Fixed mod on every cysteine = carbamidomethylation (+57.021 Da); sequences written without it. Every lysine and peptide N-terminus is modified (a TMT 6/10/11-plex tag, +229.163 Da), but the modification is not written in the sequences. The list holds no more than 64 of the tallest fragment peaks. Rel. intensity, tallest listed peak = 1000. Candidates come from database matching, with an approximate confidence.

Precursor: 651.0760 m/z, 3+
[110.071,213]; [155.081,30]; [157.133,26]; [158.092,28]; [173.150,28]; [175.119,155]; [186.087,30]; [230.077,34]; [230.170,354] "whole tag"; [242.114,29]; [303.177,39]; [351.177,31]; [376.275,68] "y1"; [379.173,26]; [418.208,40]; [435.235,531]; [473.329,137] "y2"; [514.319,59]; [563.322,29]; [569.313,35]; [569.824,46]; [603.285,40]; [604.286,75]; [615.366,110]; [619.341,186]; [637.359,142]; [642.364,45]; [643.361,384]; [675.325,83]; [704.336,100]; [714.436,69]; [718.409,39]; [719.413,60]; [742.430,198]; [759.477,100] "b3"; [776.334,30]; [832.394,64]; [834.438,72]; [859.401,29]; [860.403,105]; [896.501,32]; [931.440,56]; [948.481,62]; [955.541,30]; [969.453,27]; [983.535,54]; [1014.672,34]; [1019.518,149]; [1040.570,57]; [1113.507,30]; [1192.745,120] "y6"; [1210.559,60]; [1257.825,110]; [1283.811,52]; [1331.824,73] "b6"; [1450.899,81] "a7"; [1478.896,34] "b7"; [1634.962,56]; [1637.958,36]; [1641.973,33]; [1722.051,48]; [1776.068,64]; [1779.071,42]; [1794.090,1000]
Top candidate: KGDKTNFPK
Probability: 90%
PTMs: only the fixed ones; Formula: C78[13C]16H155N17[15N]4O22; Monoisotopic mass: 1950.2074 Da; Precursor error: -0.6 ppm; Explained intensity: 16%; Source protein: Peptidyl-prolyl cis-trans isomerase FKBP3 (FKBP3, Q00688)

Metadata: The specimen is from Homo sapiens. Recorded for this sample: material: esophageal biopsy; multiplexed: Barrett's esophagus, paired adjacent normal and non-Barrett's control biopsies. Proteolysis was carried out with trypsin. Mass spectrometer used: Q Exactive HF-X. The peak lists were processed by MaxQuant, which moves fragments of known charge to their 1+ m/z.